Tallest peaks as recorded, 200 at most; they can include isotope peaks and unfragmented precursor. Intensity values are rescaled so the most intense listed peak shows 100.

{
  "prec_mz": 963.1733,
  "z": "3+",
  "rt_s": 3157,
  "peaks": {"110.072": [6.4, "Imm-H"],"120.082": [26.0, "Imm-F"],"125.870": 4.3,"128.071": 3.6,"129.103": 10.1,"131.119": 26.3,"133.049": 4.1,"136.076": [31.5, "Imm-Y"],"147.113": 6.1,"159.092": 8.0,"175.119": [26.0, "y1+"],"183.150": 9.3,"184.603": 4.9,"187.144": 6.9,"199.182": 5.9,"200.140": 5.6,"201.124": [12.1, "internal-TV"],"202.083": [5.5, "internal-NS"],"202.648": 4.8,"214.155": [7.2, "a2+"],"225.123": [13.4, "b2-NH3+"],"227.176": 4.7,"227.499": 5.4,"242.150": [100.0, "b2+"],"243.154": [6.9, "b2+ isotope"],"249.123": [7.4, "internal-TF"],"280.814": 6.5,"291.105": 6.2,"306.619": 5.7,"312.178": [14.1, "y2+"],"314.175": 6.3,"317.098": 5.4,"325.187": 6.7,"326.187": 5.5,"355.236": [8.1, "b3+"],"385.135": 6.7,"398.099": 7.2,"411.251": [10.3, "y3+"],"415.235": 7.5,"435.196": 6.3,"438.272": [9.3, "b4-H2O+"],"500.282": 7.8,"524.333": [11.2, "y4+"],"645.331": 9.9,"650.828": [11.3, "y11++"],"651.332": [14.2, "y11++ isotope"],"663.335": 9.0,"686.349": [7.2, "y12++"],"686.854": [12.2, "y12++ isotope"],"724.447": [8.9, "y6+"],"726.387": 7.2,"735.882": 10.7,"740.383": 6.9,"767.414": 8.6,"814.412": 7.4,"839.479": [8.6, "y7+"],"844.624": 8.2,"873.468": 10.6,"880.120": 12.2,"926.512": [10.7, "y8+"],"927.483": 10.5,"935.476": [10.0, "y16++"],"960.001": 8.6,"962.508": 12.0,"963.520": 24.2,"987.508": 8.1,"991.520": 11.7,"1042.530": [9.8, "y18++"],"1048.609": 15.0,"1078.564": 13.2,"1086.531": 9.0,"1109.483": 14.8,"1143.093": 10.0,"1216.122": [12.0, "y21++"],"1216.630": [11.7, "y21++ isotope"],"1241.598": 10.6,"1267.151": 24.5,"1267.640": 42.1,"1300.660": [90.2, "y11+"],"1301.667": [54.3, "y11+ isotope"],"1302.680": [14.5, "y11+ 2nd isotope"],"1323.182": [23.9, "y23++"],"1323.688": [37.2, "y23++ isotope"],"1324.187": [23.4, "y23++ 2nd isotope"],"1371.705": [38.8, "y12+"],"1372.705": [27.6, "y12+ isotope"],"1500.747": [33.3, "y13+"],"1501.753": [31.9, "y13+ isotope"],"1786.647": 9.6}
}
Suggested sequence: IQLTFEATLQQLEAPYNSDTVLVHR at M+1 [90%]
Formula: C129H204N34O41 | Monoisotopic mass: 2885.4923 Da | Intensity explained: 61% | Cleavages seen: 15 of 24 | Protein match: Lysine-specific histone demethylase 1A (KDM1A, O60341) | Species: Homo sapiens

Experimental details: Taxon: Homo sapiens. Enzyme: trypsin. The peptide ions were fragmented by HCD.